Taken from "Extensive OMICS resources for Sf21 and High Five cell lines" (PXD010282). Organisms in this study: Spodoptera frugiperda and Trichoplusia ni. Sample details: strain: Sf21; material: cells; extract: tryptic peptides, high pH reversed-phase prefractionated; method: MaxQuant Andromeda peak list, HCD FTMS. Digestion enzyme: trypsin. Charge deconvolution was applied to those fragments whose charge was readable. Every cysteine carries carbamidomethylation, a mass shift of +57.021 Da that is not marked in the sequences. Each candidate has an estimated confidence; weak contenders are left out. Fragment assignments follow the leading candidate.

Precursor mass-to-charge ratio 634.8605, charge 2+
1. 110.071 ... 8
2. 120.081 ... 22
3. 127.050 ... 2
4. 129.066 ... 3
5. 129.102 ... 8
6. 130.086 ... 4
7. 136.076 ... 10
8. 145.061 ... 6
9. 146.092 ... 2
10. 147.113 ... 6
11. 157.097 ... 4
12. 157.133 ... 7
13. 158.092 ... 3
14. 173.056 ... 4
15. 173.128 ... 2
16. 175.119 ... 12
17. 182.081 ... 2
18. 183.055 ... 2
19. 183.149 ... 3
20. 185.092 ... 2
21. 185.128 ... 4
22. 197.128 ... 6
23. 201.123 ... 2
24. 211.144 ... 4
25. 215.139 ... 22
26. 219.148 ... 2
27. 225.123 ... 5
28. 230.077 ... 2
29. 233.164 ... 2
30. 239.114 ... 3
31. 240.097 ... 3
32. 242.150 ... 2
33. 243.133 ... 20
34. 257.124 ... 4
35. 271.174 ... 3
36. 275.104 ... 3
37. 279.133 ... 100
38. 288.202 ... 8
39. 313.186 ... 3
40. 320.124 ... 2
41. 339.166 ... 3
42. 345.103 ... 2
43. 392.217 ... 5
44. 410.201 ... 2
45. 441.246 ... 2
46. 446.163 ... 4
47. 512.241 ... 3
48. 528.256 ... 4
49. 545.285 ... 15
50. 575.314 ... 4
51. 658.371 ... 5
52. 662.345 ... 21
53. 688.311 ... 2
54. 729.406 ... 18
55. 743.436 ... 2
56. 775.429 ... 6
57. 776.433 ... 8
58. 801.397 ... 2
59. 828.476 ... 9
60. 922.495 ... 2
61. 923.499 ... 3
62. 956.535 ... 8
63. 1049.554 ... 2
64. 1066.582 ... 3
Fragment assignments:
ion	m/z
y1	175.12
y2	288.20
y4	545.29
y5	658.37
y6	729.41
y7	828.48
y8	956.54
b2	185.13
b3	313.19
b4	441.25
y1-NH3	158.09
y2-NH3	271.17
y4-NH3	528.26
a2	157.13
Peptide candidates: {"ALQQVALPCLR": "99%"}
PTMs: only the fixed ones | Formula: C55H97N17O15S | Theoretical neutral mass: 1267.7071 Da | Error: -0.5 ppm | Cleavages seen: 8 of 10 | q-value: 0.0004 | Termini: one end was not made by the enzyme